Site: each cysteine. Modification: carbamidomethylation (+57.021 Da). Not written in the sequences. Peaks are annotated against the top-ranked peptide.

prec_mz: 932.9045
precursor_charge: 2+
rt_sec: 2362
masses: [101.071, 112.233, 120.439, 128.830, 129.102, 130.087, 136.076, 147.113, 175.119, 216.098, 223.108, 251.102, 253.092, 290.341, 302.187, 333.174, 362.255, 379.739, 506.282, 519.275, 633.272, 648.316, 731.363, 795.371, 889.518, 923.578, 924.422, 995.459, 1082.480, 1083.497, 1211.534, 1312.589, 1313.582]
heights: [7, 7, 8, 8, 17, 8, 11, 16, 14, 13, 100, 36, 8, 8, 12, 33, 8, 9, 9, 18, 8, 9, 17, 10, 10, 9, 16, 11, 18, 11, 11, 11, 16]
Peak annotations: {"147.113": "y1", "333.174": "y3", "519.275": "y5", "648.316": "y6", "795.371": "y7", "924.422": "y8", "995.459": "y9", "1082.480": "y10", "1211.534": "y11", "1312.589": "y12", "251.102": "b2", "129.102": "y1-H2O", "130.087": "y1-NH3", "223.108": "a2", "216.098": "int(SQ)", "101.071": "immonium Q", "136.076": "immonium Y", "1313.582": "y12 13C"}
Peptide: SYSSQTESAEFESVADK - near certain, 99%
Modified residues: none
Theoretical neutral mass: 1863.8010 Da
Error: -3.5 ppm
Share of listed intensity explained: 71%
Bond coverage: 11 of 16
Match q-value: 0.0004
Protein match: Uncharacterized protein (PTTT1_LOCUS27522, A0A8J9X4T8)
Location: 9-25
Measured neutral mass: 1863.794 Da

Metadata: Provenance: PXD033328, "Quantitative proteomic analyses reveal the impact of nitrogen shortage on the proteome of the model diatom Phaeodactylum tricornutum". Species: Phaeodactylum tricornutum. Sample conditions: strain: Pt1 CCMP2561; material: cells; time: 7 days. The enzyme used for digestion was trypsin. MS instrument: Q Exactive HF | fragmentation: HCD.